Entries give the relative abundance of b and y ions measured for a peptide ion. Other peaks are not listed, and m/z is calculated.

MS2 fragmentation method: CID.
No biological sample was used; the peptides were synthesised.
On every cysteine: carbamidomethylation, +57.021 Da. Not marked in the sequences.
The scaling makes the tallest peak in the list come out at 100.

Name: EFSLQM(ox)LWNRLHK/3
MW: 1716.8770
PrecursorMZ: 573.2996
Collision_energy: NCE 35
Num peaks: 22
199.132 1 y3(2+)
277.118 3 b2
277.182 3 y4(2+)
284.172 2 y2
334.204 4 y5(2+)
364.150 1 b3
397.256 1 y3
427.243 12 y6(2+)
477.234 2 b4
483.785 11 y7(2+)
553.357 1 y4
557.303 52 y8(2+)
605.293 1 b5
621.332 100 y9(2+)
661.322 2 b10(2+)
667.400 1 y5
677.874 23 y10(2+)
721.390 51 y11(2+)
786.393 6 b12(2+)
794.924 1 y12(2+)
853.479 1 y6
865.412 1 b7

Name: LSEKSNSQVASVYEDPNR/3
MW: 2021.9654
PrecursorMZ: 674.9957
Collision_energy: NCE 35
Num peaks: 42
201.123 1 b2
251.124 1 y4(2+)
273.150 1 b5(2+)
289.162 1 y2
330.166 1 b3
330.172 1 b6(2+)
373.688 1 b7(2+)
386.215 14 y3
397.177 4 y6(2+)
437.717 4 b8(2+)
446.712 2 y7(2+)
458.261 2 b4
487.251 7 b9(2+)
490.228 3 y8(2+)
501.242 19 y4
522.770 10 b10(2+)
525.746 3 y9(2+)
545.293 1 b5
566.286 8 b11(2+)
575.280 2 y10(2+)
615.820 14 b12(2+)
630.284 31 y5
639.310 2 y11(2+)
659.336 2 b6
682.826 1 y12(2+)
697.352 14 b13(2+)
739.847 1 y13(2+)
746.368 2 b7
793.348 100 y6
847.411 1 y15(2+)
874.427 7 b8
892.416 9 y7
911.932 1 y16(2+)
955.448 1 y17(2+)
973.495 6 b9
979.448 17 y8
1044.532 4 b10
1050.485 6 y9
1131.564 3 b11
1149.553 1 y10
1230.632 2 b12
1277.612 1 y11

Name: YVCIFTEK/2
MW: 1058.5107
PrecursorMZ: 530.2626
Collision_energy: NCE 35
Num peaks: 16
262.639 1 y4(2+)
263.139 15 b2
276.155 1 y2
319.181 1 y5(2+)
377.203 4 y3
399.197 9 y6(2+)
423.170 10 b3
448.731 2 y7(2+)
524.271 13 y4
536.254 1 b4
637.356 11 y5
683.322 2 b5
784.370 3 b6
797.386 100 y6
896.455 5 y7
913.412 3 b7

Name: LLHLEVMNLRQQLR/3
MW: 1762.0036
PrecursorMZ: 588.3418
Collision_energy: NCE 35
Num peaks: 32
175.119 1 y1
208.634 1 y3(2+)
227.175 3 b2
239.163 1 b4(2+)
288.203 1 y2
303.684 1 b5(2+)
353.218 1 b6(2+)
364.234 22 b3
407.256 2 y6(2+)
416.262 1 y3
464.278 4 y7(2+)
477.318 7 b4
529.798 8 y8(2+)
532.302 7 b9(2+)
544.320 4 y4
579.332 58 y9(2+)
606.361 4 b5
610.353 1 b10(2+)
643.854 61 y10(2+)
674.382 1 b11(2+)
700.396 100 y11(2+)
700.421 100 y5
705.429 2 b6
738.411 3 b12(2+)
768.925 71 y12(2+)
794.953 2 b13(2+)
813.505 1 y6
825.467 4 y13(2+)
836.470 2 b7
927.548 1 y7
950.513 1 b8
1063.597 1 b9

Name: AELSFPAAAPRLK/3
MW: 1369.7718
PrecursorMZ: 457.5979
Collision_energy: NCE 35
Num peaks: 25
130.602 1 y2(2+)
147.113 1 y1
201.087 100 b2
257.179 1 y4(2+)
260.197 1 y2
292.698 1 y5(2+)
314.171 23 b3
328.216 1 y6(2+)
363.735 1 y7(2+)
401.203 6 b4
416.298 1 y3
513.351 6 y4
548.271 2 b5
556.298 1 b11(2+)
612.840 1 b12(2+)
645.324 1 b6
650.375 20 y12(2+)
655.425 3 y6
716.361 1 b7
726.462 1 y7
787.398 1 b8
823.515 2 y8
858.436 1 b9
955.488 1 b10
970.583 1 y9

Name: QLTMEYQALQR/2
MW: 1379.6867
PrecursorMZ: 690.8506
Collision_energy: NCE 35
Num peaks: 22
242.150 12 b2
303.178 41 y2
308.182 4 y5(2+)
343.198 6 b3
416.262 42 y3
454.235 1 y7(2+)
474.238 5 b4
487.299 74 y4
519.755 16 y8(2+)
570.279 29 y9(2+)
603.281 15 b5
615.357 55 y5
766.344 10 b6
778.421 100 y6
894.403 14 b7
907.463 63 y7
965.440 12 b8
1038.504 30 y8
1078.524 12 b9
1139.551 58 y9
1206.582 12 b10
1252.635 2 y10

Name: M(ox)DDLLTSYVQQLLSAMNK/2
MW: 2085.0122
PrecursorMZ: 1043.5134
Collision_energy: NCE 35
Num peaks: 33
378.097 11 b3
392.196 15 y3
463.233 37 y4
491.181 17 b4
516.779 4 y9(2+)
550.265 50 y5
566.313 6 y10(2+)
604.265 31 b5
663.349 35 y6
691.361 4 y12(2+)
705.312 22 b6
776.433 22 y7
792.344 13 b7
854.969 8 y15(2+)
904.492 34 y8
912.482 19 y16(2+)
955.408 16 b8
969.996 16 y17(2+)
1032.551 42 y9
1054.476 5 b9
1131.619 55 y10
1182.535 11 b10
1294.682 40 y11
1310.593 27 b11
1381.714 59 y12
1423.677 24 b12
1482.762 100 y13
1536.761 29 b13
1595.846 17 y14
1623.793 15 b14
1694.831 11 b15
1708.930 4 y15
1825.871 13 b16

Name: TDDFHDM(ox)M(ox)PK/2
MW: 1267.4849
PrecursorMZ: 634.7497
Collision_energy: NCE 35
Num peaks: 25
217.082 5 b2
244.166 14 y2
327.135 2 y5(2+)
332.109 29 b3
366.135 1 b6(2+)
391.201 6 y3
395.665 26 y6(2+)
439.653 1 b7(2+)
469.199 49 y7(2+)
479.177 6 b4
513.171 2 b8(2+)
526.712 100 y8(2+)
538.236 50 y4
561.697 7 b9(2+)
584.226 13 y9(2+)
616.236 34 b5
653.263 41 y5
731.263 56 b6
790.322 42 y6
878.299 6 b7
937.391 8 y7
1025.334 15 b8
1052.418 4 y8
1122.387 1 b9
1167.445 1 y9

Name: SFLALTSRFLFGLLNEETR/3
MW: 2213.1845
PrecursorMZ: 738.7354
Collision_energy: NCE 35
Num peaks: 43
235.108 1 b2
276.167 6 y2
348.192 3 b3
381.193 2 y6(2+)
405.209 7 y3
419.229 2 b4
437.735 2 y7(2+)
438.751 8 b8(2+)
466.246 5 y8(2+)
512.285 8 b9(2+)
532.313 4 b5
534.252 11 y4
539.780 19 y9(2+)
568.827 20 b10(2+)
596.322 4 y10(2+)
633.361 16 b6
642.361 26 b11(2+)
648.295 71 y5
669.856 5 y11(2+)
670.872 56 b12(2+)
720.393 32 b7
727.414 100 b13(2+)
747.907 3 y12(2+)
761.379 42 y6
783.956 58 b14(2+)
791.423 6 y13(2+)
840.977 3 b15(2+)
841.947 19 y14(2+)
874.463 8 y7
876.494 6 b8
931.484 27 y8
934.007 7 y16(2+)
990.549 14 y17(2+)
1023.562 8 b9
1064.083 3 y18(2+)
1078.553 15 y9
1136.646 13 b10
1191.637 3 y10
1283.715 7 b11
1338.705 1 y11
1340.736 5 b12
1453.820 3 b13
1566.904 1 b14

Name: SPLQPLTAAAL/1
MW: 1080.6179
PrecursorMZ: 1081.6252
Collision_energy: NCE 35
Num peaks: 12
426.235 8 b4
446.261 1 y5
523.287 6 b5
636.372 15 b6
656.398 56 y7
737.419 11 b7
784.456 8 y8
808.456 37 b8
879.493 64 b9
897.540 2 y9
950.531 100 b10
994.593 1 y10

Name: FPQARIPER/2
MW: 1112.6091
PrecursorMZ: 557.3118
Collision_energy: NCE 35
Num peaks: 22
175.119 33 y1
245.128 4 b2
304.162 1 y2
335.703 1 y5(2+)
357.208 2 b6(2+)
371.222 5 y6(2+)
373.187 3 b3
401.214 27 y3
405.735 4 b7(2+)
435.251 12 y7(2+)
444.224 4 b4
470.256 5 b8(2+)
483.778 18 y8(2+)
514.298 23 y4
600.325 18 b5
670.399 3 y5
713.409 19 b6
741.437 4 y6
810.462 5 b7
869.495 3 y7
939.505 100 b8
966.548 1 y8